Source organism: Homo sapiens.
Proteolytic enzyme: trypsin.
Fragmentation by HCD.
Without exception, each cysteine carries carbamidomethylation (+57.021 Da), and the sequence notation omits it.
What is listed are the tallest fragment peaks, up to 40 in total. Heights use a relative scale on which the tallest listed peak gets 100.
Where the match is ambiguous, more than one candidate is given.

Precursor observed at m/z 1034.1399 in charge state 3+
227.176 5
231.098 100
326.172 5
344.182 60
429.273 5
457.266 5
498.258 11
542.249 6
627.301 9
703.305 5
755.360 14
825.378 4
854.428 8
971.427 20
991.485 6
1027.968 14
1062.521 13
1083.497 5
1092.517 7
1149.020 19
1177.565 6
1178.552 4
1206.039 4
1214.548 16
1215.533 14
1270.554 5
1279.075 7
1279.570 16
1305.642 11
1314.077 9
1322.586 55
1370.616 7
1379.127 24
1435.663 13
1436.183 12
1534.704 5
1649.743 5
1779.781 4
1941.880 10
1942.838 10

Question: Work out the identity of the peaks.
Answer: 498.258 is y4; 627.301 is y5; 755.360 is y6; 854.428 is y7; 991.485 is y8; 1062.521 is y9; 1177.565 is y10; 1305.642 is y11; 1534.704 is y13; 1649.743 is y14; 825.378 is y14^2+; 971.427 is y16^2+; 1027.968 is y17^2+; 1149.020 is y19^2+; 1214.548 is y20^2+; 1279.075 is y21^2+; 1322.586 is y22^2+; 1379.127 is y23^2+; 1435.663 is y24^2+; 231.098 is b2; 344.182 is b3; 457.266 is b4; 1083.497 is y18-NH3^2+; 1206.039 is y20-NH3^2+; 1270.554 is y21-NH3^2+; 1314.077 is y22-NH3^2+; 1370.616 is y23-NH3^2+; 326.172 is b3-H2O; 429.273 is a4; 227.176 is int(II); 1279.570 is y21^2+ isotope

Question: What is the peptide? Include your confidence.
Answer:
1) TEIISEMNQIYEDNDKDAHVQESYTK, 0.99

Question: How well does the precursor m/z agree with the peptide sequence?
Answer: Computed m/z 1034.1399, giving 0.0 ppm error.